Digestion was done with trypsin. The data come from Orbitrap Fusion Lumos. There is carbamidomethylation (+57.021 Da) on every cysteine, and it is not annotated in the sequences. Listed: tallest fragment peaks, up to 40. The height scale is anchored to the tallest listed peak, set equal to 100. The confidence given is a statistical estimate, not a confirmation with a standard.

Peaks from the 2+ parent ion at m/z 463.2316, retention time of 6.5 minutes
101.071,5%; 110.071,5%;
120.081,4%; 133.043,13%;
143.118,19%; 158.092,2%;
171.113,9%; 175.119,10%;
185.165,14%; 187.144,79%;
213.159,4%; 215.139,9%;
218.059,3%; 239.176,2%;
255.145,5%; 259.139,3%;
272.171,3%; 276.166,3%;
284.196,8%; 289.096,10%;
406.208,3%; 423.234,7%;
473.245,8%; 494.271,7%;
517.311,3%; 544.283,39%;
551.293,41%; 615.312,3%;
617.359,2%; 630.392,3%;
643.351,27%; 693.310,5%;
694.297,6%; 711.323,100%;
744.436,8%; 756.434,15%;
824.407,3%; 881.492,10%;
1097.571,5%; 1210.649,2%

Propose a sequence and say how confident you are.
TLCGAFTR (prob. 0.99)

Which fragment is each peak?
175.119,y1
276.166,y2
423.234,y3
494.271,y4
551.293,y5
711.323,y6
824.407,y7
215.139,b2
158.092,y1-NH3
259.139,y2-NH3
406.208,y3-NH3
693.310,y6-H2O
694.297,y6-NH3
187.144,a2
218.059,int CG
289.096,int CGA
120.081,imm(F)
133.043,imm(C(cam))
Another precursor seems to contribute: GILVASNPR (2+, m/z 463.77): b2 171.113, y2 272.171, b3 284.196, y4 473.245, y5 544.283, y6 643.351, y7 756.434